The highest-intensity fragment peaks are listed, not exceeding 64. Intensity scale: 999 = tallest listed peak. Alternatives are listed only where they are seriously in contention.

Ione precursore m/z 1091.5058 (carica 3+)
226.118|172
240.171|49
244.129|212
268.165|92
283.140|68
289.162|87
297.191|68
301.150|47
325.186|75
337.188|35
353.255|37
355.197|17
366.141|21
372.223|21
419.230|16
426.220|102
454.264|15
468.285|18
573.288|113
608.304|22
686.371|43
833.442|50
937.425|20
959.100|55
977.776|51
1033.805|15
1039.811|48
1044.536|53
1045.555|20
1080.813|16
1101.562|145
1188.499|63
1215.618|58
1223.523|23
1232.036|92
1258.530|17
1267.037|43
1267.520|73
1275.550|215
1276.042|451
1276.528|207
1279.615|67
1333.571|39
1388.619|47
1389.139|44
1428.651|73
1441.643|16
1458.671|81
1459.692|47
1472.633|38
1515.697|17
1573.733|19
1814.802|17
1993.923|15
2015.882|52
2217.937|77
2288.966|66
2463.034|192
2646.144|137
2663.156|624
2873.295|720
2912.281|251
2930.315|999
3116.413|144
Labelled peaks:
289.162	y2 +NR
426.220	y3 +H
573.288	y4 +F
686.371	y5 +L
833.442	y6 +F
1044.536	y8 +PN
1101.562	y9 +G
608.304	y10^2 +N
1458.671	y12 +NE
2217.937	y18
2288.966	y19 +A
1188.499	y20^2 +S
2463.034	y21 +S
1232.036	y21^2
1275.550	y22^2 +S
2663.156	y23 +L
1388.619	y24^2 +I
2873.295	y25 +P
2930.315	y26 +G
3116.413	y28 +SV
244.129	b3 +GVS
1279.615	b14
1223.523	y21-NH3^2
1267.037	y22-NH3^2
2646.144	y23-NH3
1428.651	y25-NH3^2
2912.281	y26-H2O
226.118	b3-H2O
325.186	b4-H2O
268.165	int GPI
1276.042	y22^2 isotope
Likeliest peptide: GVSVGPILSSSASDIFC(cam)DNENGPNFLFHNR + a sodium ion in place of a proton (+21.982 Da) (site open)
Assignment confidence: 0.90
Species: Homo sapiens
Measured neutral mass: 3271.496 Da

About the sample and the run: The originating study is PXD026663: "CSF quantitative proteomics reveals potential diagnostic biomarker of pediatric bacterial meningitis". The sample was prepared from Homo sapiens. The sample: material: cerebrospinal fluid. Proteins were proteolysed with trypsin. Recorded on Q Exactive. Processing: isotope clusters collapsed and converted to charge 1; other peaks left as measured.